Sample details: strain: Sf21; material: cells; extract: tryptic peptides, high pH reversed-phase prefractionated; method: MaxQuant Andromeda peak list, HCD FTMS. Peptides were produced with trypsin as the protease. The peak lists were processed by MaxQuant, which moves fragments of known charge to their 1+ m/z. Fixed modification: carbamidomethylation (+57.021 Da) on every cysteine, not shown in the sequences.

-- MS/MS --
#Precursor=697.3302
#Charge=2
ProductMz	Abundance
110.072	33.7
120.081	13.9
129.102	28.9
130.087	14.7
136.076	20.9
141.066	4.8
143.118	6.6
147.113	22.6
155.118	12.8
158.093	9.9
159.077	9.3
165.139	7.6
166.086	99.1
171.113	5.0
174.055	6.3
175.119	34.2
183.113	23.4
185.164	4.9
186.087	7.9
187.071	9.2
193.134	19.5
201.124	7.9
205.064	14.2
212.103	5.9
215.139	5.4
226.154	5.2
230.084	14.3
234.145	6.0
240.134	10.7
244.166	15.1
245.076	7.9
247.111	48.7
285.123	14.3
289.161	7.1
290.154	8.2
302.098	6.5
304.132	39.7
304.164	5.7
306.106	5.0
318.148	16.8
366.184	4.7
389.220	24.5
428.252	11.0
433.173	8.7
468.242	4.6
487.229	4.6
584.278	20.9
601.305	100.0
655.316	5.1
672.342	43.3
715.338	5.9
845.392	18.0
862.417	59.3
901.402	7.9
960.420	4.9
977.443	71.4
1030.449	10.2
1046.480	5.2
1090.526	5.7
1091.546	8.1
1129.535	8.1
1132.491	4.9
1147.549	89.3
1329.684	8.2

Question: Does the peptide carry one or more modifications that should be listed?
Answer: Yes (oxidation on M2 and oxidation to kynurenine on W6).

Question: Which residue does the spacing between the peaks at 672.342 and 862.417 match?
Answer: The separation is 190.075, consistent with tryptophan (W) with oxidation to kynurenine at residue mass 190.074.

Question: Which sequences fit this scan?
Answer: VM[Oxidation]GIDW[Trp->Kynurenin]APNTNR, fairly confident

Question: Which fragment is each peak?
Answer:
601.305	y5
1147.549	y10
977.443	y8
862.417	y7
247.111	b2
672.342	y6
304.132	b3
175.119	y1
183.113	b2-CH4SO
584.278	y5-NH3
845.392	y7-NH3
318.148	internal-M[Oxidation]GI
205.064	internal-M[Oxidation]G
240.134	b3-CH4SO
158.093	y1-NH3
433.173	internal-M[Oxidation]GID
1129.535	y10-H2O
289.161	y2
143.118	internal-GI-CO
212.103	internal-PN
1090.526	y9
655.316	y6-NH3
306.106	internal-DW[Trp->Kynurenin]
171.113	internal-GI
960.420	y8-NH3
468.242	b5-CH4SO
487.229	y4-NH3

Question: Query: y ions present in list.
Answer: y1, y2, y5, y6, y7, y8, y9 and y10.

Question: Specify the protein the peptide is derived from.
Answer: Actin-related protein 2/3 complex subunit (arpc40, H9CTT0, Spodoptera frugiperda), residues 58 to 69; the same sequence is also encoded elsewhere (other genes: 2).

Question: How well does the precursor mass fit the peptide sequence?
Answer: Using the theoretical m/z of 697.3301, one obtains an error of +0.2 ppm.

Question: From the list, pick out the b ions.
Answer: b2 and b3.